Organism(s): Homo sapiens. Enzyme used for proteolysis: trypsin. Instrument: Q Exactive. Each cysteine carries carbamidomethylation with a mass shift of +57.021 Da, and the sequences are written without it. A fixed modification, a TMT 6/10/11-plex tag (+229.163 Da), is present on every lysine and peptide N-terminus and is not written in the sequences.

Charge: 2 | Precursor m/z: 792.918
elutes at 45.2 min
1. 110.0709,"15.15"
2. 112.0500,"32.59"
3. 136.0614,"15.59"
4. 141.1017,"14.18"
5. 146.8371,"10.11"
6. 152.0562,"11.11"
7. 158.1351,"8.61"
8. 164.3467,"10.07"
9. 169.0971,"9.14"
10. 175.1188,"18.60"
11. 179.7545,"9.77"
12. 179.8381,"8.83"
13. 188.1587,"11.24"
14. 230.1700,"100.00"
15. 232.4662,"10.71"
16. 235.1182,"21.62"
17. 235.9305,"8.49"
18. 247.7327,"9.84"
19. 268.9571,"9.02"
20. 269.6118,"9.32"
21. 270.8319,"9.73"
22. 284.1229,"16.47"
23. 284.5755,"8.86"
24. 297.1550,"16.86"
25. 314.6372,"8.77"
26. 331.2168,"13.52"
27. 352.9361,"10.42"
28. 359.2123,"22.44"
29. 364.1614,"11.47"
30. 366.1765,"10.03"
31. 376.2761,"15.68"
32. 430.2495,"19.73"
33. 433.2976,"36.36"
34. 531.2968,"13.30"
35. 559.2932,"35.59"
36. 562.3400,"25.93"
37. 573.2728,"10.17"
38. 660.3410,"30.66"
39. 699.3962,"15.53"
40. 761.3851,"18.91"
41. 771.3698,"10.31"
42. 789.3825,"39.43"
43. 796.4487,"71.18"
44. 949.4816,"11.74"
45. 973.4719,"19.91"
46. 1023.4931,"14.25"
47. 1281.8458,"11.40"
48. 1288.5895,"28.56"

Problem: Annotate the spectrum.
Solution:
* 376.2761 = y1 +K
* 433.2976 = y2 +G
* 562.3400 = y3 +E
* 699.3962 = y4 +H
* 796.4487 = y5 +P
* 359.2123 = b1 +E
* 430.2495 = b2 +A
* 559.2932 = b3 +E
* 660.3410 = b4 +T
* 789.3825 = b5 +E
* 1023.4931 = b7 +PH
* 771.3698 = b5-18
* 331.2168 = a1
* 531.2968 = a3
* 761.3851 = a5
* 235.1182 = int(PH)
* 364.1614 = int(EPH)
* 110.0709 = imm H
* 230.1700 = intact tag

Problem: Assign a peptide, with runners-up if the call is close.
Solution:
- EAETEPHEGK	high

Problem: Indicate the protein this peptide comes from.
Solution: Protein BUD31 homolog (BUD31, P41223), residues 31 to 40.

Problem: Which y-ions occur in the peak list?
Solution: y1, y2, y3, y4 and y5.